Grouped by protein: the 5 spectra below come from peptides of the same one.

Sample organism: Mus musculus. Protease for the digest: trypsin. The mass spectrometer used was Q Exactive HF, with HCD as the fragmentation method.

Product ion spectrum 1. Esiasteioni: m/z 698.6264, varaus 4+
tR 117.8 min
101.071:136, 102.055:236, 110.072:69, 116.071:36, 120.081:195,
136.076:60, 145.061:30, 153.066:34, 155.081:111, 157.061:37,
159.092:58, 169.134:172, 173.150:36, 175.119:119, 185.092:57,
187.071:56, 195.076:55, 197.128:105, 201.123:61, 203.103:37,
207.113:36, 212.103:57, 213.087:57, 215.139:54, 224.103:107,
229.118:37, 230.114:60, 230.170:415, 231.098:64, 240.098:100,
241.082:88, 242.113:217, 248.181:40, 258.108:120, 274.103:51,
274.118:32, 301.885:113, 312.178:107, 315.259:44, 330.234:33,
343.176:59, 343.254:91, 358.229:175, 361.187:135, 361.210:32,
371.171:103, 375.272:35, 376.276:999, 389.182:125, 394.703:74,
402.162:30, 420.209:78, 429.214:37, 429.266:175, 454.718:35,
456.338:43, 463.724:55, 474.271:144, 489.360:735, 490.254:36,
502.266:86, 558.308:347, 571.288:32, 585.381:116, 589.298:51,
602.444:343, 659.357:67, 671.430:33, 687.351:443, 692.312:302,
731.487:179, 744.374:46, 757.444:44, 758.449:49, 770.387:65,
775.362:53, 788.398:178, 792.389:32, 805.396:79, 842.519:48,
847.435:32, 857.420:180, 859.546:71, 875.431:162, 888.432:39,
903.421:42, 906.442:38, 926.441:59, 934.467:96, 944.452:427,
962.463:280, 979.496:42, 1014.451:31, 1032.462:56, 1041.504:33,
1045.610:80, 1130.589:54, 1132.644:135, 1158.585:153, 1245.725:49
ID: (+229.16)-QAEETSSPVPGSFLSGEQELIK(+229.16)
Confidence: 0.99
Fragment ions:
- y1, 376.276
- y2, 489.360
- y3, 602.444
- y4, 731.487
- y5, 859.546
- y7, 1045.610
- y8, 1132.644
- y9, 1245.725
- b1, 358.229
- b2, 429.266
- b3, 558.308
- b4, 687.351
- b5, 788.398
- b6, 875.431
- b7, 962.463
- b9, 1158.585
- y5-17, 842.519
- b5-18, 770.387
- b6-18, 857.420
- b7-18, 944.452
- b8-18, 1041.504
- a1, 330.234
- a4, 659.357
- a6, 847.435
- a7, 934.467
- a9, 1130.589
- internal-GS, 145.061
- internal-PG, 155.081
- internal-PV-28, 169.134
- internal-SP, 185.092
- internal-GE, 187.071
- internal-PV, 197.128
- internal-LS, 201.123
- internal-ET-28, 203.103
- internal-ET-18, 213.087
- internal-PGS-18, 224.103
- internal-EQ-28, 230.114
- internal-ET, 231.098
- internal-EQ-18, 240.098
- internal-PGS, 242.113
- internal-EQ, 258.108
- internal-SGE, 274.103
- internal-PGSF, 389.182
- internal-SGEQ, 402.162
- internal-PGSFL, 502.266
- internal-PGSFLS, 589.298
- imm(Q), 101.071
- imm(E), 102.055
- imm(F), 120.081
- whole tag, 230.170

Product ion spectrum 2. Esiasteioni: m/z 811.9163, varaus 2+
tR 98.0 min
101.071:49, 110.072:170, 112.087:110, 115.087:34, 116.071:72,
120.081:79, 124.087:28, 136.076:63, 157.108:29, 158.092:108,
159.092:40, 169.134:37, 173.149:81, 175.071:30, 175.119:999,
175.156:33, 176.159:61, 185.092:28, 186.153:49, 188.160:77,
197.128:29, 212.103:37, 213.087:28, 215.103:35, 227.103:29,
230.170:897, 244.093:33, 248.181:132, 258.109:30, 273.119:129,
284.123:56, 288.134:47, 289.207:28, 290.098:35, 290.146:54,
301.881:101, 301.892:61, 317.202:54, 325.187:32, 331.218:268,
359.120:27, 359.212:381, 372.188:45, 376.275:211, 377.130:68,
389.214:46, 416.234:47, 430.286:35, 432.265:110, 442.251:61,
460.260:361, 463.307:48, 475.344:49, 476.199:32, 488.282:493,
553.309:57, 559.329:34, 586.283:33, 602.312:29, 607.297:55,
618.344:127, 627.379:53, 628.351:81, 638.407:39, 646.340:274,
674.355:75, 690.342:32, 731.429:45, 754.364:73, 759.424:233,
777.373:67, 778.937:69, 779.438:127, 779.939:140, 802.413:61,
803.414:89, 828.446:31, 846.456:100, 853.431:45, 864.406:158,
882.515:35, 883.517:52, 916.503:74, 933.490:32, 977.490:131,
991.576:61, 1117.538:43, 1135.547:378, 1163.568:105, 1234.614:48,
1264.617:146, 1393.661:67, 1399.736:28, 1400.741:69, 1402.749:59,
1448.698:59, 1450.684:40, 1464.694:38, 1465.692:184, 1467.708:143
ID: (+229.16)-ETWLSSSDVVDR
Confidence: 0.99
Fragment ions:
- y1, 175.119
- y2, 290.146
- y3, 389.214
- y4, 488.282
- y6, 690.342
- y7, 777.373
- y8, 864.406
- y9, 977.490
- y10, 1163.568
- y11, 1264.617
- b1, 359.212
- b2, 460.260
- b3, 646.340
- b4, 759.424
- b5, 846.456
- b6, 933.490
- b8, 1135.547
- b9, 1234.614
- b11, 1448.698
- y1-18, 157.108
- y1-17, 158.092
- y2-17, 273.119
- y3-17, 372.188
- y5-17, 586.283
- b2-18, 442.251
- b5-18, 828.446
- b8-18, 1117.538
- a1, 331.218
- a2, 432.265
- a3, 618.344
- a4, 731.429
- internal-SS, 175.071
- internal-DV, 215.103
- internal-TW, 288.134
- internal-SSD, 290.098
- internal-SSSD, 377.130
- imm(R-17), 112.087
- imm(W), 159.092
- whole tag, 230.170

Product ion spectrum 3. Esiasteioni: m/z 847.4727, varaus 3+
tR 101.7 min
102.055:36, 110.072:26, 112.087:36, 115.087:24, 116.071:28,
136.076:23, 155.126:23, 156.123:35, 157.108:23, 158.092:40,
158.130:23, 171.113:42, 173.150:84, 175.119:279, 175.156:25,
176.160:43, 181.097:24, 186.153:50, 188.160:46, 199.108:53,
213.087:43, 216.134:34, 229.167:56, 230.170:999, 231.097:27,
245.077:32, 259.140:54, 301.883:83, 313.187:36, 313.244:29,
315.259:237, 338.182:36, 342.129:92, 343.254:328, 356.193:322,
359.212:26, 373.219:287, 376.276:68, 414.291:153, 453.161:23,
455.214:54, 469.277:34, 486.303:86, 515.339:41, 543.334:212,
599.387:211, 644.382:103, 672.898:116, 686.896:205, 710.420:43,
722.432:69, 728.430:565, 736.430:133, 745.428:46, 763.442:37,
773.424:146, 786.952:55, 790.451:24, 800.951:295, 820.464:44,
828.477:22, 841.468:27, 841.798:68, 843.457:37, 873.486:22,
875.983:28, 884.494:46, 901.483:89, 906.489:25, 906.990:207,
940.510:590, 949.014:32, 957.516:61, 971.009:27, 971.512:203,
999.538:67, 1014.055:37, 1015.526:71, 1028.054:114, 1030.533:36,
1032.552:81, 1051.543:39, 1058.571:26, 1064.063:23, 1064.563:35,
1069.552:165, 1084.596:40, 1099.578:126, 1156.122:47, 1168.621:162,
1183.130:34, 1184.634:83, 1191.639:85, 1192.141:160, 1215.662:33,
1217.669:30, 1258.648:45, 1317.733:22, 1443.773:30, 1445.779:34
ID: (+229.16)-IAETEQNK(+229.16)VEPDELLPTR
Confidence: 0.99
Fragment ions:
- y1, 175.119
- y3, 373.219
- y4, 486.303
- y5, 599.387
- y6, 728.430
- y7, 843.457
- y8, 940.510
- y9, 1069.552
- y10, 1168.621
- y11^2, 763.442
- y12^2, 820.464
- y13^2, 884.494
- y14^2, 949.014
- y15^2, 999.538
- y16^2, 1064.063
- y17^2, 1099.578
- b1, 343.254
- b2, 414.291
- b3, 543.334
- b4, 644.382
- b5, 773.424
- b6, 901.483
- b7, 1015.526
- b8^2, 686.896
- b9^2, 736.430
- b10^2, 800.951
- b12^2, 906.990
- b13^2, 971.512
- b14^2, 1028.054
- b15^2, 1084.596
- y1-18, 157.108
- y1-17, 158.092
- y2-17, 259.140
- y3-17, 356.193
- y4-17, 469.277
- y6-18, 710.420
- y9-18, 1051.543
- y13-17^2, 875.983
- a1, 315.259
- a3, 515.339
- a5, 745.428
- a6, 873.486
- p-18^3, 841.468
- p-17^3, 841.798
- internal-PT-28, 171.113
- internal-PT-18, 181.097
- internal-PT, 199.108
- internal-PD, 213.087
- internal-ET, 231.097
- internal-DE, 245.077
- internal-EPD, 342.129
- internal-PDEL, 455.214
- imm(E), 102.055
- imm(R-17), 112.087
- whole tag, 230.170
- y16^2 13C, 1064.563

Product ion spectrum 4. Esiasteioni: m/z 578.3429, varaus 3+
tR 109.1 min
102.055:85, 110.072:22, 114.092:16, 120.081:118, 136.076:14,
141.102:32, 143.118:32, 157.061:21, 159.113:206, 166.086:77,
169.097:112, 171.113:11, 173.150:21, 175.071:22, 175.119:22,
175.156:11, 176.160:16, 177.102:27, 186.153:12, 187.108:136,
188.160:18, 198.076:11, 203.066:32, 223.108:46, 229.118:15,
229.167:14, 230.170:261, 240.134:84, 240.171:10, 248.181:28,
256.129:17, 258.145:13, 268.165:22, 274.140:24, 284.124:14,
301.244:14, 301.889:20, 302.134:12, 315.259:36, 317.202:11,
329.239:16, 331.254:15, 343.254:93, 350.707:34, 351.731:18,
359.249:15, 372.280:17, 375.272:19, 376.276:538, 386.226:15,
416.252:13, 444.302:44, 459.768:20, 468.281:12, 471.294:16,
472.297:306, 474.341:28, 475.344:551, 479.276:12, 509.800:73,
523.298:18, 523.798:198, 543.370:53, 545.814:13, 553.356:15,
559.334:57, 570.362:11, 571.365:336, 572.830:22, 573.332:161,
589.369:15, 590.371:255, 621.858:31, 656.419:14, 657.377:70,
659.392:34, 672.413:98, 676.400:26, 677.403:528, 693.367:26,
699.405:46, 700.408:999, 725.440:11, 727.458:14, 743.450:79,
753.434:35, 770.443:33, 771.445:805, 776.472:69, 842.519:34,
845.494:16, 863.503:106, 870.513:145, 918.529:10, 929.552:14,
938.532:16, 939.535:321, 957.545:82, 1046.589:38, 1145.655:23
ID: (+229.16)-LEVEAVSVSDVK(+229.16)
Confidence: 0.99
Fragment ions:
- y1, 376.276
- y2, 475.344
- y3, 590.371
- y4, 677.403
- y5, 776.472
- y6, 863.503
- b1, 343.254
- b2, 472.297
- b3, 571.365
- b4, 700.408
- b5, 771.445
- b6, 870.513
- b7, 957.545
- y1-17, 359.249
- y4-18, 659.392
- y6-18, 845.494
- b3-18, 553.356
- b5-18, 753.434
- b7-18, 939.535
- a1, 315.259
- a2, 444.302
- a3, 543.370
- a4, 672.413
- a5, 743.450
- a6, 842.519
- a7, 929.552
- internal-AV-28, 143.118
- internal-VS-28, 159.113
- internal-VS-18, 169.097
- internal-AV, 171.113
- internal-SD-28, 175.071
- internal-VS, 187.108
- internal-SD, 203.066
- internal-EV, 229.118
- internal-AVS-18, 240.134
- internal-SVS-18, 256.129
- internal-AVS, 258.145
- internal-SVS, 274.140
- internal-VSD-18, 284.124
- internal-VSD, 302.134
- imm(E), 102.055
- whole tag, 230.170

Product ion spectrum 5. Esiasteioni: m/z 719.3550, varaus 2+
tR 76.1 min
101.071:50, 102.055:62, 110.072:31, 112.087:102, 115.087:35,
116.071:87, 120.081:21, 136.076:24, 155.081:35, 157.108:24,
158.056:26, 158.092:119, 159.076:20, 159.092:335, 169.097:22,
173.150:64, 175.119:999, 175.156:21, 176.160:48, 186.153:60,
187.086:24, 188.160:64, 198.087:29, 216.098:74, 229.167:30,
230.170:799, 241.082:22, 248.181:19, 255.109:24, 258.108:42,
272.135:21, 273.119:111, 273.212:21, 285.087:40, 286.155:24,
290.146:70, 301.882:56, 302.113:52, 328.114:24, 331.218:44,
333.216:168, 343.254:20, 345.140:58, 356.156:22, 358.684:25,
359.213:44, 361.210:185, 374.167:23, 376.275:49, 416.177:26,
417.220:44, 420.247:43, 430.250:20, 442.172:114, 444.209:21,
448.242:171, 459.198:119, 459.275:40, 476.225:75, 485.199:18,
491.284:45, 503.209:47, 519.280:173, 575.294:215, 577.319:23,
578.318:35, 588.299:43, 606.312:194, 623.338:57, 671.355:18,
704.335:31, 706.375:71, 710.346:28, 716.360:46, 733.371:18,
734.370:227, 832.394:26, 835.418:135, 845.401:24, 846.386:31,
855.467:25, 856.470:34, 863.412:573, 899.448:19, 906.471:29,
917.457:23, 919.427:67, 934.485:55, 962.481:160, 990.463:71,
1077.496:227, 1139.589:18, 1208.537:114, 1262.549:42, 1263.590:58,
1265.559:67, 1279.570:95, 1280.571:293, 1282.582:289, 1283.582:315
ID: (+229.16)-MSASQEVWDR
Confidence: 0.99
Fragment ions:
- y1, 175.119
- y2, 290.146
- y3, 476.225
- y4, 575.294
- y5, 704.335
- y6, 832.394
- y7, 919.427
- y8, 990.463
- y9, 1077.496
- b1, 361.210
- b2, 448.242
- b3, 519.280
- b4, 606.312
- b5, 734.370
- b6, 863.412
- b7, 962.481
- b9, 1263.590
- y1-18, 157.108
- y1-17, 158.092
- y2-18, 272.135
- y2-17, 273.119
- y3-17, 459.198
- b4-18, 588.299
- b5-18, 716.360
- b6-18, 845.401
- b6-17, 846.386
- a1, 333.216
- a2, 420.247
- a3, 491.284
- a4, 578.318
- a5, 706.375
- a6, 835.418
- a7, 934.485
- p-18^2, 710.346
- internal-SA, 159.076
- internal-SQ-18, 198.087
- internal-SQ, 216.098
- internal-QE, 258.108
- internal-VW, 286.155
- internal-WD, 302.113
- internal-SQE, 345.140
- internal-SASQ, 374.167
- internal-ASQE, 416.177
- internal-SQEV, 444.209
- imm(Q), 101.071
- imm(E), 102.055
- imm(R-17), 112.087
- imm(W), 159.092
- whole tag, 230.170

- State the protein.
  Cardiomyopathy-associated protein 5 (Cmya5, Q70KF4).